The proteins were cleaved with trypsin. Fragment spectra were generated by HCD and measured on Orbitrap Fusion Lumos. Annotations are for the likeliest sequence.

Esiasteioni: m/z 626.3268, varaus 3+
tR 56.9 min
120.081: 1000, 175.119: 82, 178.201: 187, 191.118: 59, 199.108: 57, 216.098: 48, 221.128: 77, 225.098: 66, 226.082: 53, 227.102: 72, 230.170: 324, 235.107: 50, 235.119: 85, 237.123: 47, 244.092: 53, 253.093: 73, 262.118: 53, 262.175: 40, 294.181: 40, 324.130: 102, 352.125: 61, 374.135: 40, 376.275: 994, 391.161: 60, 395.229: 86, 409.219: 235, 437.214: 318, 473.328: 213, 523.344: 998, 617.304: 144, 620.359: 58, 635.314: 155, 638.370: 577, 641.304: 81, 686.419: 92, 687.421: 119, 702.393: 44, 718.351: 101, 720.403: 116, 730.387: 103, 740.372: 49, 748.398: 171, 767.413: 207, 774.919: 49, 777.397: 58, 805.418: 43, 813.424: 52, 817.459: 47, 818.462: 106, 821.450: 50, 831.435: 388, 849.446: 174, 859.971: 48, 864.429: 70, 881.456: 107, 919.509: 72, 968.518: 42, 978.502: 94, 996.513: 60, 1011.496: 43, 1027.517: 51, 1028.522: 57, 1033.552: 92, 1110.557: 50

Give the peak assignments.
120.081: Imm-F
199.108: internal-PT
216.098: internal-NE-CO
225.098: internal-DH-CO
226.082: internal-NE-H2O
230.170: whole tag
235.119: internal-HP
244.092: internal-NE
253.093: internal-DH
262.118: internal-FN
262.175: y2++
324.130: internal-ADH
376.275: y1+
391.161: internal-FNE
409.219: a4+
437.214: b4+
523.344: y2+
617.304: b6-H2O+
620.359: y3-H2O+
635.314: b6+
638.370: y3+
720.403: a7+
730.387: b7-H2O+
748.398: b7+
767.413: y4+
821.450: a8+
831.435: b8-H2O+
849.446: b8+
864.429: y5-NH3+
881.456: y5+
968.518: a9+
978.502: b9-H2O+
996.513: b9+
1011.496: y6-NH3+
1028.522: y6+
1110.557: b10+

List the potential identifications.
IADHPTLTFNEDFK[TMT6plex]
Chance of being right: 99%

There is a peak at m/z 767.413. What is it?
m/z: 767.413 | Ion: y4+ | Description: the last 4 residues (EDFK), charge 1+

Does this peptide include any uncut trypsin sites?
No site was missed.